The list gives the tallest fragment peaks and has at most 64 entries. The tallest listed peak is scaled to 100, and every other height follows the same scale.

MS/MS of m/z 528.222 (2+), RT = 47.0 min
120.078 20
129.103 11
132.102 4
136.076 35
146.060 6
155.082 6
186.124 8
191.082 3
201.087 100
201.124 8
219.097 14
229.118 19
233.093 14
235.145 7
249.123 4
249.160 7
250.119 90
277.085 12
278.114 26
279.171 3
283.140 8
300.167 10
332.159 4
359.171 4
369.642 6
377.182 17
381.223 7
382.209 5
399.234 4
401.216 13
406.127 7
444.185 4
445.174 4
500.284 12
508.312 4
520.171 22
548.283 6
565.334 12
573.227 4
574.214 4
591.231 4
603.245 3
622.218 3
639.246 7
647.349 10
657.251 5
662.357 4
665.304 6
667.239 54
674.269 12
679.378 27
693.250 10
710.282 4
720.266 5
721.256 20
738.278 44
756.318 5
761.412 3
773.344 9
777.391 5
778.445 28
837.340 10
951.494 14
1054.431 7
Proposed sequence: M(ox)EENFAVEA (confident, 99%)
PTMs: oxidation on M1
Elemental formula: C44H66N10O18S
Calculated monoisotopic mass: 1054.4277 Da
Bonds covered: 6 of 8
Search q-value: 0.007
Order not fixed by the main ion series: M1-E2, E8-A9
Peak annotations:
120.078 20 ?
129.103 11 ?
132.102 4 ?
136.076 35 ?
146.060 6 ?
155.082 6 ?
186.124 8 ?
191.082 3 ?
201.087 100 y2-H2O
201.124 8 ?
219.097 14 y2
229.118 19 ?
233.093 14 ?
235.145 7 ?
249.123 4 ?
249.160 7 ?
250.119 90 ?
277.085 12 b2
278.114 26 ?
279.171 3 ?
283.140 8 ?
300.167 10 ?
332.159 4 ?
359.171 4 ?
369.642 6 ?
377.182 17 ?
381.223 7 ?
382.209 5 ?
399.234 4 ?
401.216 13 ?
406.127 7 b3
444.185 4 ?
445.174 4 ?
500.284 12 ?
508.312 4 ?
520.171 22 b4
548.283 6 ?
565.334 12 ?
573.227 4 ?
574.214 4 ?
591.231 4 ?
603.245 3 b5-CH4SO
622.218 3 ?
639.246 7 a5
647.349 10 ?
657.251 5 ?
662.357 4 ?
665.304 6 ?
667.239 54 b5
674.269 12 ?
679.378 27 ?
693.250 10 ?
710.282 4 a6
720.266 5 b6-H2O
721.256 20 b6-NH3
738.278 44 b6
756.318 5 ?
761.412 3 ?
773.344 9 b7-CH4SO
777.391 5 ?
778.445 28 ?
837.340 10 b7
951.494 14 ?
1054.431 7 ?

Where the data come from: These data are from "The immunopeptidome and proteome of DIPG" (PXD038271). The sample comes from Homo sapiens. Immunopeptidomics of patient-derived diffuse intrinsic pontine glioma (DIPG) cell lines to find HLA class I-presented peptide targets for immunotherapy. Four HLA-A*02:01-positive cell lines were lysed and HLA complexes captured sequentially, first with the anti-HLA-A2 antibody BB7.2, then with the pan class I antibody W6/32, giving one run per antibody per line. Which protease was used? None; the peptides were measured undigested.